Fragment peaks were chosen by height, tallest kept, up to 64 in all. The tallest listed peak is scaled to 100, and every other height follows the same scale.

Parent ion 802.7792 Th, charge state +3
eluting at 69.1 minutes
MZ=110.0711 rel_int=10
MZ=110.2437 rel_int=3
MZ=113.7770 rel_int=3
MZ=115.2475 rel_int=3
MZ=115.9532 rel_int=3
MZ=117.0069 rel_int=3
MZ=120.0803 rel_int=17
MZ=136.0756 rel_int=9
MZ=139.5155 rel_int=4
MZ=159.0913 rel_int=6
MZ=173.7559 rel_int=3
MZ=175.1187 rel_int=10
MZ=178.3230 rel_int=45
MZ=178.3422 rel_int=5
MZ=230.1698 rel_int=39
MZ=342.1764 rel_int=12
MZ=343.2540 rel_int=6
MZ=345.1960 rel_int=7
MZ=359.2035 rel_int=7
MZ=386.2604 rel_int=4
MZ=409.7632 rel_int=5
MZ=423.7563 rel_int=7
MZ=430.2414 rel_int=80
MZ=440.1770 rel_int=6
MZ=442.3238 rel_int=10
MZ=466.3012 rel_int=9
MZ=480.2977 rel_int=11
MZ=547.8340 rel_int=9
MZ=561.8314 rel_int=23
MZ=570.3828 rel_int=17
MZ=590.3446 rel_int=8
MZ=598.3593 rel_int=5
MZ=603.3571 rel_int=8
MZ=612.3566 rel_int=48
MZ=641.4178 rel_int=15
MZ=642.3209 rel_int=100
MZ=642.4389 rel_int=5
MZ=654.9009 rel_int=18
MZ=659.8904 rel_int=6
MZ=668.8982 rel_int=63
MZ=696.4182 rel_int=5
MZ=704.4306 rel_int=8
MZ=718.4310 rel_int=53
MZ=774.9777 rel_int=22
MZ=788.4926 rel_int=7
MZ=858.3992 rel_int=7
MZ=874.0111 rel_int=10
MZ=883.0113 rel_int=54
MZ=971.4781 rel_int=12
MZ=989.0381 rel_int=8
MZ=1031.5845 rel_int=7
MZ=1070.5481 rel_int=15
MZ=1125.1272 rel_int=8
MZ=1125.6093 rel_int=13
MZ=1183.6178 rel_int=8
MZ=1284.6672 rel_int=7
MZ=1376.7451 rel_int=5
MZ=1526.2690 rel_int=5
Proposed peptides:
1) (+229.16)-DSGK(+229.16)LYTLVLTDPDAPSR	99%
Modified residues: a TMT 6/10/11-plex tag on the N-terminus and a TMT 6/10/11-plex tag on K4
Chemical formula: C101[13C]8H178N24[15N]2O34
Precursor mass error: -2.1 ppm
Share of listed intensity explained: 70%
Cleavage: one end was not made by the enzyme
Stretches of unproven order: S2-K4, T11-D12, P13-D14, P16-S17
Labelled peaks:
ion	m/z
Y immonium	136.0756
y1	175.1187
intact tag	230.1698
y3-NH3	342.1764
b1	345.1960
y3	359.2035
b4++	423.7563
y4	430.2414
b5++	480.2977
b6++	561.8314
b7-H2O++	603.3571
b7++	612.3566
y6	642.3209
b8-H2O++	659.8904
b8++	668.8982
b9++	718.4310
b10++	774.9777
y8	858.3992
b12-H2O++	874.0111
b12++	883.0113
y9	971.4781
b14++	989.0381
y17++	1031.5845
y10	1070.5481
y11	1183.6178
y12	1284.6672

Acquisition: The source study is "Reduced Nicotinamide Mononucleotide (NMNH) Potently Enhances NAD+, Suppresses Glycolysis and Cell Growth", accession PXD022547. Organism: Homo sapiens. Recorded for this sample: material: cultured cells. Proteolysis: trypsin. Tandem mass spectra were obtained on Orbitrap Fusion Lumos by means of HCD fragmentation.